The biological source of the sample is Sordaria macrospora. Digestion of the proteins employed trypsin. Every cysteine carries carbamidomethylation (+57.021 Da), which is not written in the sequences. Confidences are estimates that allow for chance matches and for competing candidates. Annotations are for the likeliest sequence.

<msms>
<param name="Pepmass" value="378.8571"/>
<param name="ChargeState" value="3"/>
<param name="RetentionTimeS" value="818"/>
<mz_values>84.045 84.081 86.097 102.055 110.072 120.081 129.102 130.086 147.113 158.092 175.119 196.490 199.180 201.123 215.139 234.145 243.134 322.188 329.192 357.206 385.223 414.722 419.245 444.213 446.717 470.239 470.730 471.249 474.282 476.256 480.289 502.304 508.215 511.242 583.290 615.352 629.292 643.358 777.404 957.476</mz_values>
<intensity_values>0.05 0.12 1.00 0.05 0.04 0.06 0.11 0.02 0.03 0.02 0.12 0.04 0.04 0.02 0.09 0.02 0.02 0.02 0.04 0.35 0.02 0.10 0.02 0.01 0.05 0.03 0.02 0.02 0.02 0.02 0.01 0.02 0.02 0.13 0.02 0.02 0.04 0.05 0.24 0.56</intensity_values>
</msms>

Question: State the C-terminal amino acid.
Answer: Arginine (R)

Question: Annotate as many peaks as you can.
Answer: y1 +R (175.12), y4 +DAM[Oxidation] (508.22), y6 +IR (777.40), y7^2 +D (446.72), y8^2 +E (511.24), b2 +IE (243.13), b4 +DI (471.25), y1-NH3 (158.09), y3-CH4SO (329.19), y7-CH4SO^2 (414.72), y8-CH4SO (957.48), a2 (215.14), int DIR (385.22), Imm-E-H2O (84.05), Imm-L/I (86.10), Imm-E (102.06)

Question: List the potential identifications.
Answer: IEDIRDAM[Oxidation]R, 99%

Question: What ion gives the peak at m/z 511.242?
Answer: That's y8^2 at m/z 511.242, in other words the last 8 residues (EDIRDAMR), charge 2+.

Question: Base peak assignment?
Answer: The ion Imm-L/I gives the peak at m/z 86.097; it corresponds to the immonium ion of leucine or isoleucine.